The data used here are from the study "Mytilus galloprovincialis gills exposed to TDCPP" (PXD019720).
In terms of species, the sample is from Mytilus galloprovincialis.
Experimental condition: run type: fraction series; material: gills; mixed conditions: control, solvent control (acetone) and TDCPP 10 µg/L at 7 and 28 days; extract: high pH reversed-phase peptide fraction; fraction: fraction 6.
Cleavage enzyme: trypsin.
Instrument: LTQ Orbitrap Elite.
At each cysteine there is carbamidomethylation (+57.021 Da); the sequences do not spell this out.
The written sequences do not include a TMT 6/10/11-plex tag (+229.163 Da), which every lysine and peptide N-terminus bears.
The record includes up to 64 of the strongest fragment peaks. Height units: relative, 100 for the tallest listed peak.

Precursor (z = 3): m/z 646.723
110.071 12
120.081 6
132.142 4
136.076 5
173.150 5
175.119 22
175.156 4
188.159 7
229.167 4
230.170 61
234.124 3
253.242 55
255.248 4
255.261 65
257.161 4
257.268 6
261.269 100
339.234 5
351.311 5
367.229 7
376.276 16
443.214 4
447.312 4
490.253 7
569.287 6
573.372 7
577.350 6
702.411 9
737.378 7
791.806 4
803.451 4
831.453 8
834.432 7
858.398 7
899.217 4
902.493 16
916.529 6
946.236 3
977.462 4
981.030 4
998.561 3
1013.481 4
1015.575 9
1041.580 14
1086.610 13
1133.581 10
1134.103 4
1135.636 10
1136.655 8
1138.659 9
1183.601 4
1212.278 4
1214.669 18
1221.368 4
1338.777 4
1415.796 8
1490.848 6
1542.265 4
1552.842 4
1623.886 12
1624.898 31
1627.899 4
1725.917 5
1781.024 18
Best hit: HKQALAEELVSVR
Estimated probability: 99%
Mods: only the fixed ones | Formula: C80[13C]8H150N22[15N]2O24 | Monoisotopic mass: 1937.1464 Da | Matched intensity: 26% | Cleavages seen: 9 of 12 | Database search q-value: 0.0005 | From protein: Rootletin (MGAL_10B030738, A0A8B6DTX0) | Location: 881-893 | Species: Mytilus galloprovincialis | Order not shown by the fragments: L9-V12
Peak labels: 175.119 -> y1, 573.372 -> y5, 702.411 -> y6, 831.453 -> y7, 902.493 -> y8, 1015.575 -> y9, 1086.610 -> y10, 1214.669 -> y11, 367.229 -> b1, 257.161 -> y2-NH3, 339.234 -> a1, 110.071 -> imm H, 230.170 -> intact tag